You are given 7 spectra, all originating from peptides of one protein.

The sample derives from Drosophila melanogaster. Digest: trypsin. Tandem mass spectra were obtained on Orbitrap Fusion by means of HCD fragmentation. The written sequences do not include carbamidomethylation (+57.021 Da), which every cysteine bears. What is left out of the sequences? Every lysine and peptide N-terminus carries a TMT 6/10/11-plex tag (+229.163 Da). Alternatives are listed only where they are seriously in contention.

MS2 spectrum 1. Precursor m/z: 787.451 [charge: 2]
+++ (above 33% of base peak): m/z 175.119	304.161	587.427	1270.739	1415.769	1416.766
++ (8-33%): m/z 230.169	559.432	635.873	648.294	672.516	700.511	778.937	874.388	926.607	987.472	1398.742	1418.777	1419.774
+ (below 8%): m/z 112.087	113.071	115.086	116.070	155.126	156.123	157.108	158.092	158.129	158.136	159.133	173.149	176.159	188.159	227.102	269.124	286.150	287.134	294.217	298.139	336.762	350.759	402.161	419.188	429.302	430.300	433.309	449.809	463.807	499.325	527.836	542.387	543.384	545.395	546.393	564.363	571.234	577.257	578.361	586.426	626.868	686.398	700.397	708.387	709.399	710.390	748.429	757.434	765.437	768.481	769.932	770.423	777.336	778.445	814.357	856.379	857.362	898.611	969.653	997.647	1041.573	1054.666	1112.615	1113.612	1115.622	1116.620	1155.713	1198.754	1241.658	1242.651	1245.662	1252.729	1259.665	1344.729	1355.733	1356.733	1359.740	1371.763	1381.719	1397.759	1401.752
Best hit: KLPEAGTDER, high
Peak annotations: 112.087 imm(R-NH3) | 157.108 y1-H2O | 158.092 y1-NH3 | 175.119 y1 | 227.102 internal PE | 230.169 whole tag | 286.150 y2-H2O | 287.134 y2-NH3 | 298.139 internal PEA | 304.161 y2 | 402.161 y3-NH3 | 419.188 y3 | 499.325 b5²⁺ | 527.836 b6²⁺ | 559.432 a1 | 571.234 internal PEAGTD | 577.257 y5 | 578.361 b7²⁺ | 587.427 b1 | 626.868 b8-H2O²⁺ | 635.873 b8²⁺ | 648.294 y6 | 672.516 a2 | 700.397 b9²⁺ | 700.511 b2 | 777.336 y7 | 778.445 p-H2O²⁺ | 778.937 p-NH3²⁺ | 856.379 y8-H2O | 857.362 y8-NH3 | 874.388 y8 | 898.611 a4 | 926.607 b4 | 969.653 a5 | 987.472 y9 | 997.647 b5 | 1054.666 b6 | 1155.713 b7 | 1252.729 b8-H2O | 1270.739 b8

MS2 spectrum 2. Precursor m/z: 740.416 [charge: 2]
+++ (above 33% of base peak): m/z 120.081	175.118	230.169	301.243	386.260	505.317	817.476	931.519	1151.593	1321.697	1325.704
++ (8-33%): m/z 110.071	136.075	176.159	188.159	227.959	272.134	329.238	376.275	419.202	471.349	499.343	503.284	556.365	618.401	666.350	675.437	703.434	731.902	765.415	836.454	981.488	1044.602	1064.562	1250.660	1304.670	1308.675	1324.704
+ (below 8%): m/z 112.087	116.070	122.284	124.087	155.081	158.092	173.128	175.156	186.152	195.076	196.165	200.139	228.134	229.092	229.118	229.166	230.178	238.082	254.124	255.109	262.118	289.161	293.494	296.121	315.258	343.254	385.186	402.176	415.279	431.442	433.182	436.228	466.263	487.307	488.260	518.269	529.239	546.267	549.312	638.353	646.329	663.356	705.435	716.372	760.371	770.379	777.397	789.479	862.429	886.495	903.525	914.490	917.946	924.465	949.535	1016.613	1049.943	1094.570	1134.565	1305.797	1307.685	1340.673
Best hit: VGIGFNNIFNR, high
Peak annotations: 112.087 imm(R-NH3) | 120.081 imm(F) | 158.092 y1-NH3 | 175.118 y1 | 200.139 internal NI-CO | 228.134 internal NI | 229.092 internal NN | 230.169 whole tag | 262.118 internal FN | 272.134 y2-NH3 | 289.161 y2 | 301.243 a1 | 329.238 b1 | 386.260 b2 | 419.202 y3-NH3 | 433.182 internal GFNN | 436.228 y3 | 471.349 a3 | 499.343 b3 | 549.312 y4 | 556.365 b4 | 646.329 y5-NH3 | 663.356 y5 | 675.437 a5 | 703.434 b5 | 731.902 p-NH3²⁺ | 760.371 y6-NH3 | 777.397 y6 | 789.479 a6 | 817.476 b6 | 903.525 a7 | 914.490 b7-NH3 | 924.465 y7 | 931.519 b7 | 981.488 y8 | 1016.613 a8 | 1044.602 b8 | 1094.570 y9 | 1134.565 y10-NH3 | 1151.593 y10

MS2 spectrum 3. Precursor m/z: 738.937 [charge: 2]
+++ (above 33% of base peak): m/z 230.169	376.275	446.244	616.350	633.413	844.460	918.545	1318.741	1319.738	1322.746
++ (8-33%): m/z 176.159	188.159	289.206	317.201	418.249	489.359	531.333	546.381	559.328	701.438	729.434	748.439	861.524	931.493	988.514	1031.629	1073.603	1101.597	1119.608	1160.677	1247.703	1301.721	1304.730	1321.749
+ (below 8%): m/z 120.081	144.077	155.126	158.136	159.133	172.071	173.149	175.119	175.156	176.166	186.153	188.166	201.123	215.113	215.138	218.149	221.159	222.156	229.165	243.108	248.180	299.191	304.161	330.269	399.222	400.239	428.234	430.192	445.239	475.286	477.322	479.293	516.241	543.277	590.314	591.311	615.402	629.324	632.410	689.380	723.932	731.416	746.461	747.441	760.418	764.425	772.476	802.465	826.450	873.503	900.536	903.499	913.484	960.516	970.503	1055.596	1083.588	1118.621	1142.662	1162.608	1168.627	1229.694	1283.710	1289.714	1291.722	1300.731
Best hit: SEIGLDSGLK, high
Peak annotations: 230.169 whole tag | 289.206 a1 | 317.201 b1 | 376.275 y1 | 399.222 internal IGLD | 418.249 a2 | 428.234 b2-H2O | 446.244 b2 | 489.359 y2 | 531.333 a3 | 546.381 y3 | 559.328 b3 | 615.402 y4-H2O | 616.350 b4 | 633.413 y4 | 701.438 a5 | 729.434 b5 | 731.416 y5-NH3 | 748.439 y5 | 826.450 b6-H2O | 844.460 b6 | 861.524 y6 | 900.536 y7-H2O | 903.499 a7 | 913.484 b7-H2O | 918.545 y7 | 931.493 b7 | 960.516 a8 | 970.503 b8-H2O | 988.514 b8 | 1031.629 y8 | 1073.603 a9 | 1083.588 b9-H2O | 1101.597 b9 | 1142.662 y9-H2O | 1160.677 y9

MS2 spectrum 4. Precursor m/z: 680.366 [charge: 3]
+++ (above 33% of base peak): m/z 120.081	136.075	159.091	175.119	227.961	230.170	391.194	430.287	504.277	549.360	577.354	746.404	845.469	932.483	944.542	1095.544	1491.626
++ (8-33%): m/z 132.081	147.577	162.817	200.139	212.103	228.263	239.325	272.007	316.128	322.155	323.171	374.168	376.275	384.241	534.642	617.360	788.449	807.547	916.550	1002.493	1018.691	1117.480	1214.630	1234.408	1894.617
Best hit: LSFPNGVYWELLSER, high
Peak annotations: 120.081 imm(F) | 136.075 imm(Y) | 159.091 imm(W) | 175.119 y1 | 212.103 internal PN | 230.170 whole tag | 316.128 internal WE | 374.168 y3-NH3 | 391.194 y3 | 430.287 b2 | 504.277 y4 | 549.360 a3 | 577.354 b3 | 617.360 y5 | 746.404 y6 | 788.449 b5 | 845.469 b6 | 916.550 a7 | 932.483 y7 | 944.542 b7 | 1095.544 y8

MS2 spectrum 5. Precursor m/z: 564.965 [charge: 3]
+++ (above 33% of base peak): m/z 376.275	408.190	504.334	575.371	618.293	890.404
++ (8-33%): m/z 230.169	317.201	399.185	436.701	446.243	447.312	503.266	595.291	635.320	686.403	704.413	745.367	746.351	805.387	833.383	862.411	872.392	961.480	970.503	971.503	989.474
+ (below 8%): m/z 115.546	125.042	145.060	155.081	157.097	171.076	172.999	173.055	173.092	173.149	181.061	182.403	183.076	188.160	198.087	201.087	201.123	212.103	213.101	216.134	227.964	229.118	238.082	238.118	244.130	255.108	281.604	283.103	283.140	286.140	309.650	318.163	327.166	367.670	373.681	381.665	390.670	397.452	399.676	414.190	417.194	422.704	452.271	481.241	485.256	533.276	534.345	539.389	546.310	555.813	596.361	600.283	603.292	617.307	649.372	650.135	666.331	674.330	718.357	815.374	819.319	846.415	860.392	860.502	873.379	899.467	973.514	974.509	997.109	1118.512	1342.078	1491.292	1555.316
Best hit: SEGDQSGVEAGAK, high
Peak annotations: 145.060 internal SG | 157.097 internal GV | 173.055 internal GD | 173.092 internal EA-CO | 183.076 internal EA-H2O | 201.087 internal EA | 201.123 internal VE-CO | 229.118 internal VE | 230.169 whole tag | 244.130 internal SGV | 286.140 internal GVE | 317.201 b1 | 376.275 y1 | 446.243 b2 | 447.312 y2 | 485.256 b3-H2O | 503.266 b3 | 504.334 y3 | 575.371 y4 | 600.283 b4-H2O | 618.293 b4 | 686.403 y5-H2O | 704.413 y5 | 718.357 a5 | 746.351 b5 | 805.387 a6 | 815.374 b6-H2O | 833.383 b6 | 860.502 y7 | 862.411 a7 | 872.392 b7-H2O | 873.379 b7-NH3 | 890.404 b7 | 961.480 a8 | 989.474 b8 | 1118.512 b9

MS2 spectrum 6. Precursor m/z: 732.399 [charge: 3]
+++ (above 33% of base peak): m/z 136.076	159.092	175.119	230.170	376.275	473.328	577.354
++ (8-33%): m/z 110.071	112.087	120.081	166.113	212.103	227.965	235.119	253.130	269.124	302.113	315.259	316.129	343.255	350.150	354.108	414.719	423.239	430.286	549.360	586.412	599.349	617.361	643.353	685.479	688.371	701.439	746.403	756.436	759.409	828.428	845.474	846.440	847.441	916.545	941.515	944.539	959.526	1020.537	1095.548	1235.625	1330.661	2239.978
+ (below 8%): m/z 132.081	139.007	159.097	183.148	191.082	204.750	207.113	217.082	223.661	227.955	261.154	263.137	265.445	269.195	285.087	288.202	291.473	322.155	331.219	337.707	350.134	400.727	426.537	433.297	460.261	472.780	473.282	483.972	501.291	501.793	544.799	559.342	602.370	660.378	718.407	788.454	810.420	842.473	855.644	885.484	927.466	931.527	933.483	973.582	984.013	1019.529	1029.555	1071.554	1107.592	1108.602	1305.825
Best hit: LSFPNGVYWELLSERR, high
Peak annotations: 112.087 imm(R-NH3) | 120.081 imm(F) | 136.076 imm(Y) | 159.092 imm(W) | 166.113 y2²⁺ | 175.119 y1 | 230.170 whole tag | 269.124 internal PNG | 315.259 a1 | 331.219 y2 | 343.255 b1 | 430.286 b2 | 460.261 y3 | 544.799 y8²⁺ | 549.360 a3 | 559.342 b3-H2O | 577.354 b3 | 643.353 y5-NH3 | 660.378 y5 | 756.436 y6-NH3 | 788.454 b5 | 845.474 b6 | 885.484 y7-NH3 | 916.545 a7 | 944.539 b7 | 1071.554 y8-NH3 | 1107.592 b8 | 1108.602 b8 13C

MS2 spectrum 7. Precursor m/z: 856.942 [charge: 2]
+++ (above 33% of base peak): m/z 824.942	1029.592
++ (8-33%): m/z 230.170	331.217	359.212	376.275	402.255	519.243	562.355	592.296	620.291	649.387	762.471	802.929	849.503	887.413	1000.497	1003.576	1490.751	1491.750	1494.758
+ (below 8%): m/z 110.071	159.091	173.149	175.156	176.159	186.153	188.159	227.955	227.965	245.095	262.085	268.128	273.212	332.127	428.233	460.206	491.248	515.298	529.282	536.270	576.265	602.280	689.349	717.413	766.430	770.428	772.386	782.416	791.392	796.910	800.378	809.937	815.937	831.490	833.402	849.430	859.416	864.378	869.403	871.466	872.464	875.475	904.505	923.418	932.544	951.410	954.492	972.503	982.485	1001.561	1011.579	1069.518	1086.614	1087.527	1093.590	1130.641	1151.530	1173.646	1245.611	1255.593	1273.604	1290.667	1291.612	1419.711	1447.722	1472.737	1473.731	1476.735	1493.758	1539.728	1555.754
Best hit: ECTPM[Oxidation]SISWK, high
Peak annotations: 159.091 imm(W) | 230.170 whole tag | 331.217 a1 | 332.127 internal PM[Oxidation]S | 359.212 b1 | 376.275 y1 | 491.248 a2 | 519.243 b2 | 562.355 y2 | 592.296 a3 | 602.280 b3-H2O | 620.291 b3 | 649.387 y3 | 762.471 y4 | 800.378 b5-CH4SO | 824.942 p-CH4SO²⁺ | 831.490 y5-H2O | 849.503 y5 | 864.378 b5 | 887.413 b6-CH4SO | 923.418 a6 | 932.544 y6-CH4SO | 951.410 b6 | 1000.497 b7-CH4SO | 1029.592 y7-CH4SO | 1087.527 b8-CH4SO | 1093.590 y7 | 1130.641 y8-CH4SO | 1151.530 b8 | 1273.604 b9-CH4SO | 1290.667 y9-CH4SO

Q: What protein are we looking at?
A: LD30155p (lost, Q9VN21).

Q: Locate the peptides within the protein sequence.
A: VGIGFNNIFNR (50-60), SEIGLDSGLK (148-157), LSFPNGVYWELLSER (242-256), LSFPNGVYWELLSERR (242-257), SEGDQSGVEAGAK (347-359), KLPEAGTDER (364-373), ECTPMSISWK (407-416).

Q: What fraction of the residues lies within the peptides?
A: Coverage 13% (70/545 residues).